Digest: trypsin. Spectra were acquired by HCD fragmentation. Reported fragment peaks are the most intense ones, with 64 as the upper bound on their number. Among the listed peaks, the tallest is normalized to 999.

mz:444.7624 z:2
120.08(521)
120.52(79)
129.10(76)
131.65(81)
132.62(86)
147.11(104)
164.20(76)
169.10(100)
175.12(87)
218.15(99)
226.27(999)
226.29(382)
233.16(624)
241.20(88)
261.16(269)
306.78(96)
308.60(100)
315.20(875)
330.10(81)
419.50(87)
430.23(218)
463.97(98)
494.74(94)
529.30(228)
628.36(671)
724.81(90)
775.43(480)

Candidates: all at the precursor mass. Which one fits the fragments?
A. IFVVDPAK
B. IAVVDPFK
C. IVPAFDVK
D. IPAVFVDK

IFVVDPAK, candidate A.

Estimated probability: 99%
Peak annotations: 315.20 [y(3)], 628.36 [y(6)], 233.16 [a(2)], 120.08 [F immonium], 775.43 [y(7)], 261.16 [b(2)], 529.30 [y(5)], 430.23 [y(4)], 147.11 [y(1)], 169.10 [internal PA], 218.15 [y(2)], 129.10 [y(1)-H2O]